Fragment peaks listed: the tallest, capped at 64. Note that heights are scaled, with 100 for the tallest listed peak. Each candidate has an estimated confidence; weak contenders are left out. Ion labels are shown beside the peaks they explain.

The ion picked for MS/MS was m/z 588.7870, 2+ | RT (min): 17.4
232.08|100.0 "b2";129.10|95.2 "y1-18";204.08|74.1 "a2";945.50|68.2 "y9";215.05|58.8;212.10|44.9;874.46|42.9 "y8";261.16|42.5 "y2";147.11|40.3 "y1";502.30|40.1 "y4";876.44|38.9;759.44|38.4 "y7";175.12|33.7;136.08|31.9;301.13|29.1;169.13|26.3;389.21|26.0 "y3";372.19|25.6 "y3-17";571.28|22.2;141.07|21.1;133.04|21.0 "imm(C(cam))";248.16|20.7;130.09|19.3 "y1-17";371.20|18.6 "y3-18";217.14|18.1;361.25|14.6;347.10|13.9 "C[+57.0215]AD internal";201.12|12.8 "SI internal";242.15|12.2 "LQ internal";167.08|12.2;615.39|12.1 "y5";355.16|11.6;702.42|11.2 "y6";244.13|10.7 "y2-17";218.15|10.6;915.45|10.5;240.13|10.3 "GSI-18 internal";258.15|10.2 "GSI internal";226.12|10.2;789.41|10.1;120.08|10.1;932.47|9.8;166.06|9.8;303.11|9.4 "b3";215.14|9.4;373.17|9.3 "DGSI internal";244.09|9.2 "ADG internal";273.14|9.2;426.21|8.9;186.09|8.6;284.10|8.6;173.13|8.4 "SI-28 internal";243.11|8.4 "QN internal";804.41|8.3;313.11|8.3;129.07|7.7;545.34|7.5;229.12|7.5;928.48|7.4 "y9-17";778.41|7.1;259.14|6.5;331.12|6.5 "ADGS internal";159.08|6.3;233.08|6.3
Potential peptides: {"AC[+57.0215]ADGSILQNK": "99%"}
Formula: C47H81N15O18S
Calculated monoisotopic mass: 1175.5605 Da
Precursor mass error: -0.9 ppm
Backbone bonds with an ion: 9 of 10
Measured neutral mass: 1175.559 Da

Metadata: The sample was digested using trypsin. Fragment spectra were generated by HCD and measured on Q Exactive HF.